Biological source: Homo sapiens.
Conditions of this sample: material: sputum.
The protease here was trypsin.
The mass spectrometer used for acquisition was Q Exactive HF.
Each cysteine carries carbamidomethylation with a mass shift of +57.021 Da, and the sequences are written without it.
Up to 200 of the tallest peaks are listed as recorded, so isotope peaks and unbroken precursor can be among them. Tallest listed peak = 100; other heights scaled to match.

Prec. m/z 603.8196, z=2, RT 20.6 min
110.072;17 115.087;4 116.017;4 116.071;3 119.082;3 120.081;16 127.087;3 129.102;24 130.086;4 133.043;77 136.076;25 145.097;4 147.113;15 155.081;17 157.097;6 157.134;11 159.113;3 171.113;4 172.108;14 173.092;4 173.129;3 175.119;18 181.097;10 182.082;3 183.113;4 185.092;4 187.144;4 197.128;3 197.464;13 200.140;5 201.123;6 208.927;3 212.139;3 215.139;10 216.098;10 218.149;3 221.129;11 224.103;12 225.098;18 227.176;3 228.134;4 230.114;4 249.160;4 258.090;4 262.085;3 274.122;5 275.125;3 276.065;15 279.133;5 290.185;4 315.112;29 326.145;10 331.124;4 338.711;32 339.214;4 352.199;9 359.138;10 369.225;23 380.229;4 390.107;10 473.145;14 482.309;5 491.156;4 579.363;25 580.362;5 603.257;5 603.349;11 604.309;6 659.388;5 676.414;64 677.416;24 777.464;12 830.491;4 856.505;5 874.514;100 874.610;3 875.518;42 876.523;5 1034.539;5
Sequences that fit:
1. ATCPTPPLPPR - secure, 99%
PTMs: only the fixed ones | Elemental formula: C53H87N15O15S | Monoisotopic mass: 1205.6227 Da | Cleavages seen: 8 of 10 | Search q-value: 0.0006 | Protein's organism: Homo sapiens | Specificity: one end was not made by the enzyme | Order not fixed by the main ion series: A1-T2
Fragment matches: y1 at 175.119, y3 at 369.225, y4 at 482.309, y5 at 579.363, y5++ at 290.185, y6 at 676.414, y6++ at 338.711, y7 at 777.464, y8 at 874.514, y9 at 1034.539, b2 at 173.092, y3-NH3 at 352.199, y6-NH3 at 659.388, y7-H2O++ at 380.229, y8-H2O at 856.505, b2-H2O at 155.081, b3-H2O at 315.112, a2 at 145.097, int. CP at 258.090, int. TC at 262.085, int. TCP at 359.138, int. PTPPLP at 603.349, immonium C(cam) at 133.043, y6++ iso1 at 339.214, y5 iso1 at 580.362, y6 iso1 at 677.416, y8 iso1 at 875.518, y8 iso2 at 876.523